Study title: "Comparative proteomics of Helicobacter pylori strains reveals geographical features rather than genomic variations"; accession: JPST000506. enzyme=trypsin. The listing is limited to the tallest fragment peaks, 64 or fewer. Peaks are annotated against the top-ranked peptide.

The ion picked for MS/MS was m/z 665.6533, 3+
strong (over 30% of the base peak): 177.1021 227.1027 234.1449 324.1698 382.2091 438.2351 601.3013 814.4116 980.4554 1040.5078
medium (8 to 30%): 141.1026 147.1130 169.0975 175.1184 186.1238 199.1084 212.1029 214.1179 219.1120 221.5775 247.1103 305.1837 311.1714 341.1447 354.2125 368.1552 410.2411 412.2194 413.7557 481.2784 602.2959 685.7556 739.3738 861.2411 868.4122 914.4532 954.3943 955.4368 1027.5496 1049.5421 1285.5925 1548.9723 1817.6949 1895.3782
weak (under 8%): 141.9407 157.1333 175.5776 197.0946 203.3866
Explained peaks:
147.1130,y1+ +K
234.1449,y2+ +S
438.2351,y4+ +GF
601.3013,y5+ +Y
814.4116,y7+ +NV
1040.5078,y9+ +PE
169.0975,b2+ +AP
382.2091,b4+ +NV
481.2784,b5+ +V
739.3738,b8+ +GSN
868.4122,b9+ +E
141.1026,a2+
354.2125,a4+
186.1238,internal NV-CO
199.1084,internal PE-CO
212.1029,internal PN
214.1179,internal NV
227.1027,internal PE
311.1714,internal PNV
341.1447,internal PEN
410.2411,internal PNVV
Sequence: APNVVGSNESPENVYGFSK
Probability correct: 99%
Next best: -
Modifications: none
Mass error: -0.0 ppm
Intensity explained: 56%
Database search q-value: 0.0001
Residues the ladder does not order: A1-P2, N3-V4, G6-N8, P11-E12, N13-V14, G16-F17